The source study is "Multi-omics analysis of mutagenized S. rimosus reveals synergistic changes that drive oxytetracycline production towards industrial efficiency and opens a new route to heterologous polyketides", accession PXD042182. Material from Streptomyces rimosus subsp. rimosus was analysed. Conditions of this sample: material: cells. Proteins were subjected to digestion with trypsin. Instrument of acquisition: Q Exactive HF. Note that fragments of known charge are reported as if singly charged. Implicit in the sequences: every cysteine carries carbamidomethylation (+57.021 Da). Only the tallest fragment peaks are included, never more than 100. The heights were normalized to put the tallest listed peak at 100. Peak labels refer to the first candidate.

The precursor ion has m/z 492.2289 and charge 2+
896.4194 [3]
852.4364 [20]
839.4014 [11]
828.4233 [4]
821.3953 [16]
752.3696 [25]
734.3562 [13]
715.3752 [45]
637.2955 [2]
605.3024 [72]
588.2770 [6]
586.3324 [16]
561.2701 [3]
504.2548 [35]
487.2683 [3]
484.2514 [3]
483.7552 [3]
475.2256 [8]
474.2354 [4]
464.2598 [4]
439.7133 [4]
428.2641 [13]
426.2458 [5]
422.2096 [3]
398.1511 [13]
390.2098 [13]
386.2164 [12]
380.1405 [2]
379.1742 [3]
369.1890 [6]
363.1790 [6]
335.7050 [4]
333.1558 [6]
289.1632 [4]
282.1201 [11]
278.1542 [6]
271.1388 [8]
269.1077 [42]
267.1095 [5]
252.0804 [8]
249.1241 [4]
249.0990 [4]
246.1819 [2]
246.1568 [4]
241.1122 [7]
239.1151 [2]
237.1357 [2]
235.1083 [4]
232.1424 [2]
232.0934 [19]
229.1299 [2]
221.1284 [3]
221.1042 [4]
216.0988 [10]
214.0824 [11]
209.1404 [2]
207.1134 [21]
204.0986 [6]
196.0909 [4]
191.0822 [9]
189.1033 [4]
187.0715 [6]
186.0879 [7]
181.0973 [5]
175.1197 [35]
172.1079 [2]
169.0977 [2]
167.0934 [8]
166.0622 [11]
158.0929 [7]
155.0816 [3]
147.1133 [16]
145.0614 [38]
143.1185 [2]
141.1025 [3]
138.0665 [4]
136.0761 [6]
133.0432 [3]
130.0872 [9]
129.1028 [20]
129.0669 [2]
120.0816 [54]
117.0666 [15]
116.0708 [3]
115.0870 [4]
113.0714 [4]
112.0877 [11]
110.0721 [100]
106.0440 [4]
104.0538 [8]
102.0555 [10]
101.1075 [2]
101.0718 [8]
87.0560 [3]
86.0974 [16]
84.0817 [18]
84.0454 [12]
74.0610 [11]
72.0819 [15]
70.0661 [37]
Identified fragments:
175.1197 y1 +R
289.1632 y2 +N
390.2098 y3 +T
504.2548 y4 +N
605.3024 y5 +T
752.3696 y6 +F
839.4014 y7 +S
896.4194 y8 +G
145.0614 b2 +SG
232.0934 b3 +S
158.0929 y1-NH3
588.2770 y5-NH3
734.3562 y6-H2O
821.3953 y7-H2O
439.7133 y8-H2O++
214.0824 b3-H2O
117.0666 a2
204.0986 a3
74.0610 imm. T
87.0560 imm. N
112.0877 imm. R-NH3
120.0816 imm. F
Sequence: SGSFTNTNR
Confidence: 99%
Mods: none; Theoretical neutral mass: 982.4468 Da; Bonds covered: 8 of 8; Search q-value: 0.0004; Residues whose order the peaks leave open: none